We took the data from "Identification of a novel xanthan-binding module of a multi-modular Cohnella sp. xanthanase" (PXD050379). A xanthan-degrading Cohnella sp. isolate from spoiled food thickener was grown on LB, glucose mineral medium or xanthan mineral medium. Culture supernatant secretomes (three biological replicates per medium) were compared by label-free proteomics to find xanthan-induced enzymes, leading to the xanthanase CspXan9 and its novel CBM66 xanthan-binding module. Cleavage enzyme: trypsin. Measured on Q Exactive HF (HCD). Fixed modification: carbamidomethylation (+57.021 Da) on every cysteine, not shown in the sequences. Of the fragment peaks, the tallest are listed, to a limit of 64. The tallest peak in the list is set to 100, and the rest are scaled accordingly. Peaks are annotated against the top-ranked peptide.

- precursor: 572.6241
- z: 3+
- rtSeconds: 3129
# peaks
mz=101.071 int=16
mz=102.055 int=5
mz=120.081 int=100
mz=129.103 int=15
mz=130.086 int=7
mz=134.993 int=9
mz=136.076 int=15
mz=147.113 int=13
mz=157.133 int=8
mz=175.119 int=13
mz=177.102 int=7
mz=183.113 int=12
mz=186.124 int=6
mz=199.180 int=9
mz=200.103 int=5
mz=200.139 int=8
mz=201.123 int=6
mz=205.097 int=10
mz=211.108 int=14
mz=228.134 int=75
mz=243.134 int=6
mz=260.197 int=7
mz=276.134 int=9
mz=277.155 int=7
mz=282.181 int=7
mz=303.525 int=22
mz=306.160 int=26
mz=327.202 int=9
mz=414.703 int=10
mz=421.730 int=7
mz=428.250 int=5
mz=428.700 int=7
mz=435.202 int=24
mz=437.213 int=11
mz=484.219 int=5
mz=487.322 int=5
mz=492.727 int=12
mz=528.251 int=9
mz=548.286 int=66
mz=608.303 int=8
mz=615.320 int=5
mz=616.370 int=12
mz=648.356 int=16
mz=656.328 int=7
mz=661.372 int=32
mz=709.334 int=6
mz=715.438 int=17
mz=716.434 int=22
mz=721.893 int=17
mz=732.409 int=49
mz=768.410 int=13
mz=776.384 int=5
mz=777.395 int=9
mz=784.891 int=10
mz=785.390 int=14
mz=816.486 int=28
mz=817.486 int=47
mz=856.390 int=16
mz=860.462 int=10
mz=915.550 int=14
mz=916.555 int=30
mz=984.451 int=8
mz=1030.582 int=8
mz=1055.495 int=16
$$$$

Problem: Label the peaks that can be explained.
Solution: 175.12 y1 +R | 306.16 y2 +M | 435.20 y3 +E | 548.29 y4 +L | 661.37 y5 +I | 732.41 y6 +A | 860.46 y7 +Q | 656.33 y11^2 | 784.89 y14^2 +GLS | 205.10 b2 +FG | 856.39 b8 | 428.70 b8^2 | 984.45 b9 +Q | 492.73 b9^2 | 1055.50 b10 +A | 528.25 b10^2 | 421.73 y7-H2O^2 | 776.38 y14-NH3^2 | 484.22 b9-NH3^2 | 177.10 a2 | 183.11 internal LS-H2O | 200.10 internal QA | 201.12 internal LS | 243.13 internal LE | 101.07 immonium Q | 102.06 immonium E | 120.08 immonium F | 785.39 y14^2 13C

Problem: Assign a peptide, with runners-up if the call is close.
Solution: FGLSHDQAQAILEMR (confidence 0.99)
Probably mixed in: LNVTVEQVIK [z=2] - 147.11 y1 | 228.13 b2 | 260.20 y2 | 327.20 b3 | 428.25 b4 | 487.32 y4 | 616.37 y5 | 715.44 y6 | 816.49 y7 | 915.55 y8